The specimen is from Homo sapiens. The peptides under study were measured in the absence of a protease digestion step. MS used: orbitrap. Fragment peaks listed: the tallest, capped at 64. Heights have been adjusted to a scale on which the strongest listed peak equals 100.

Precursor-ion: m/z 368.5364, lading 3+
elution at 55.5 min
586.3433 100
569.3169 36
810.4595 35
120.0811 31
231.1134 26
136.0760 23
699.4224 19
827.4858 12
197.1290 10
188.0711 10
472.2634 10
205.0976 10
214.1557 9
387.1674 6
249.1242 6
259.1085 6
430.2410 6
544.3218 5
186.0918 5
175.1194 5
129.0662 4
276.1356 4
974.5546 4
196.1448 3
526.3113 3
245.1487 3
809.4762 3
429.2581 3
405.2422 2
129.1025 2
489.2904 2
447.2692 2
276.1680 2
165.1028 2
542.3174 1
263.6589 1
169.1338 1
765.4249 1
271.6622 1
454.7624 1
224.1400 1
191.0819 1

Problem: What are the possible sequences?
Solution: EFQIPGRTR, 99%

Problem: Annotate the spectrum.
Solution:
immonium F 120.0811
y1 175.1194
y4++ 245.1487
a2 249.1242
b2-H2O 259.1085
internal FQ 276.1356
y2 276.1680
b3-H2O 387.1674
y7-H2O++ 405.2422
y4-NH3 472.2634
y4 489.2904
y5-NH3 569.3169
y5 586.3433
y6 699.4224
y7-H2O 809.4762
y7-NH3 810.4595
y7 827.4858
y8 974.5546

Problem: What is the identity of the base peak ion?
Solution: The identity of the m/z 586.3433 peak is y5: the last 5 residues (PGRTR), charge 1+.

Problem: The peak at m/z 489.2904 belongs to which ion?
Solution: It is y4 at m/z 489.2904: the last 4 residues (GRTR), charge 1+.